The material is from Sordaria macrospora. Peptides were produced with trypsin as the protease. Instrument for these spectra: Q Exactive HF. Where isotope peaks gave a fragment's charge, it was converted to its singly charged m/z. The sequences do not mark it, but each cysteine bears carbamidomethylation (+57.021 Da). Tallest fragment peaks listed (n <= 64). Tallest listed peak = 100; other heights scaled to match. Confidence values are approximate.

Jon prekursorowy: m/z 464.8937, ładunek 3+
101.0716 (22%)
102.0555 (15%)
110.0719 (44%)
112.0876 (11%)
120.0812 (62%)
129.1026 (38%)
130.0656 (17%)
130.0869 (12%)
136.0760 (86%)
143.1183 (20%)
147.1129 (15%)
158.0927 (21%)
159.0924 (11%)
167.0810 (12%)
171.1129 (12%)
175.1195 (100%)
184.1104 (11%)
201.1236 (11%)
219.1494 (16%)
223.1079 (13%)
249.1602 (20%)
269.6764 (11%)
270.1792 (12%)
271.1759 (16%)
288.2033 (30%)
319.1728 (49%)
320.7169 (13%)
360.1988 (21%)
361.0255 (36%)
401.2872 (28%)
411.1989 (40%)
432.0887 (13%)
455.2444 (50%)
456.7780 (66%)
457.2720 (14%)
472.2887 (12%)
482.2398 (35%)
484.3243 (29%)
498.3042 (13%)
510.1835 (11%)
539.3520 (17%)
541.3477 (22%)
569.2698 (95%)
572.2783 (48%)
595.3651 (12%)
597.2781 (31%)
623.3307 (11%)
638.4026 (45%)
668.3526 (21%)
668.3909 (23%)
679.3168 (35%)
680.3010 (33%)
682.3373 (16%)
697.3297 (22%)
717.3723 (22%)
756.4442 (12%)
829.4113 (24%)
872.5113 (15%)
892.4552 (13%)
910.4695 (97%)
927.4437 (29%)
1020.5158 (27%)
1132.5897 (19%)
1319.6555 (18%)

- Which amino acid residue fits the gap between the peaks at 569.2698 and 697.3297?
  The residue matching the gap of 128.0599 is glutamine (Q), residue mass 128.0586.

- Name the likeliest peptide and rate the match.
  TTHAWVQSYGSR
Posterior probability: 99%
Could also be: none found

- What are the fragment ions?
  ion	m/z
y(1)	175.1195
y(3)	319.1728
y(4)	482.2398
y(5)	569.2698
y(6)	697.3297
b(4)	411.1989
b(5)	597.2781
y(1)-NH3	158.0927
y(6)-H2O	679.3168
y(6)-NH3	680.3010
Q immonium	101.0716
H immonium	110.0719
R-NH3 immonium	112.0876
Y immonium	136.0760
W immonium	159.0924